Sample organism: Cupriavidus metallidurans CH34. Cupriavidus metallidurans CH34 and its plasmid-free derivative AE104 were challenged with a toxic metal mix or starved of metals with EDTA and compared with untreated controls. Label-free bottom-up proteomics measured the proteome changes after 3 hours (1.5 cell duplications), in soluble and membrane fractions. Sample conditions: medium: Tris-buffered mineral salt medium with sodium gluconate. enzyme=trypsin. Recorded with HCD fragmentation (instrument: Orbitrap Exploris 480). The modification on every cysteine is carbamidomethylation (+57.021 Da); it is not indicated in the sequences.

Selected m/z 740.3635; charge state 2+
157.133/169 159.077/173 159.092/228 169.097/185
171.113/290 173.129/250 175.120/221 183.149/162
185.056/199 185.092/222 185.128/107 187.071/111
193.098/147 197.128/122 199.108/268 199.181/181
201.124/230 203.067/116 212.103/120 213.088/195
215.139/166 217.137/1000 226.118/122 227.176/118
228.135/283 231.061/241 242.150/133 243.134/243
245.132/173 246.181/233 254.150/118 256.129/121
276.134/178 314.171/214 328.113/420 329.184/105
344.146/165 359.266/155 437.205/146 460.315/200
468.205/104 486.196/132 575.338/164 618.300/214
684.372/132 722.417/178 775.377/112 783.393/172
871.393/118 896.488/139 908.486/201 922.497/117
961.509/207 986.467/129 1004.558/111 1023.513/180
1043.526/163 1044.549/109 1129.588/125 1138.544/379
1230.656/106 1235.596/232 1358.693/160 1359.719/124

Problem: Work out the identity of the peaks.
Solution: y2 +VK (246.181), y3 +L (359.266), y4 +T (460.315), y5 +D (575.338), y6 +F (722.417), y7 +W (908.486), y8 +D (1023.513), y9 +D (1138.544), y10 +P (1235.596), y10++ (618.300), b2 +ML (245.132), a2 (217.137), int PDD (328.113), imm. W (159.092)

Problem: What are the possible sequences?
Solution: MLPDDWFDTLVK
Assignment confidence: very high, 99%

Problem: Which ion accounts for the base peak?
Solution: m/z 217.137 corresponds to a2, i.e. the first 2 residues (ML), charge 1+, minus CO.

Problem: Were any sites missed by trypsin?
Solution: There are none.

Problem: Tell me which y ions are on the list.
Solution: y2, y3, y4, y5, y6, y7, y8, y9 and y10.

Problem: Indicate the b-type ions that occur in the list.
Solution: b2.